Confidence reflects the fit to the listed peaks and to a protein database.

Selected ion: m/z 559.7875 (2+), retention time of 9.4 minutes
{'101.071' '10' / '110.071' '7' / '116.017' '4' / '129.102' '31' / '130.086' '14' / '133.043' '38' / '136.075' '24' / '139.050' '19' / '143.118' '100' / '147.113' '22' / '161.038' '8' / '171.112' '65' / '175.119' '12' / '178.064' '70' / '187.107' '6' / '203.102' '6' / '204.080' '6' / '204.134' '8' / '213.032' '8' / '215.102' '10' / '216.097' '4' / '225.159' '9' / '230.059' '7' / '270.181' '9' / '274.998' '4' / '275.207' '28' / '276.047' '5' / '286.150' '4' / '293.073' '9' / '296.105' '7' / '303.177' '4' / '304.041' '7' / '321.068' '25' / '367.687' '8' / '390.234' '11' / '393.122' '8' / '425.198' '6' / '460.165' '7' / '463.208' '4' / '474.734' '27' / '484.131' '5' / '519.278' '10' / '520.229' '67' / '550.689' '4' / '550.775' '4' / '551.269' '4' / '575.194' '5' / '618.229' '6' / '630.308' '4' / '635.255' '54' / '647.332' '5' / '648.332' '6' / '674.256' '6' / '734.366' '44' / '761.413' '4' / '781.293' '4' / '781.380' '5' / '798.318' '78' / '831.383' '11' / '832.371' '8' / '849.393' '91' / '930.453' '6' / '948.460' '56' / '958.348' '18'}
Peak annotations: 101.071 immonium Q | 129.102 y1-H2O | 130.086 y1-NH3 | 143.118 a2 | 147.113 y1 | 171.112 b2 | 187.107 internal VD-CO | 215.102 internal VD | 216.097 internal SQ | 270.181 b3 | 275.207 y2 | 367.687 y6++ | 390.234 y3 | 425.198 y7++ | 460.165 internal DSQE | 474.734 y8++ | 519.278 y4 | 551.269 precursor-NH3++ | 630.308 y5-NH3 | 647.332 y5 | 734.366 y6 | 831.383 y7-H2O | 832.371 y7-NH3 | 849.393 y7 | 930.453 y8-H2O | 948.460 y8
Peptide matches:
#1 GLVDSQEDKK, confident
Mods: none; Formula: C46H79N13O19; Theoretical neutral mass: 1117.5615 Da; Precursor error: -1.0 ppm; Share of listed intensity explained: 51%; Protein match: protein disulfide-isomerase (LOC116305384, A0A6P8IV09); Residues: 292-301

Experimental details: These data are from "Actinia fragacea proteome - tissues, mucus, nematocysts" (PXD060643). The sample analysed here came from Actinia fragacea. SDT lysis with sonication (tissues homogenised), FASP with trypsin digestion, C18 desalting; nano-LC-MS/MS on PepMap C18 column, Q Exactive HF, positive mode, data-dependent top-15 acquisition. Sample conditions: extract: SDT buffer protein extract, trypsin digest. Peptides were produced with trypsin as the protease. Source instrument: Q Exactive HF.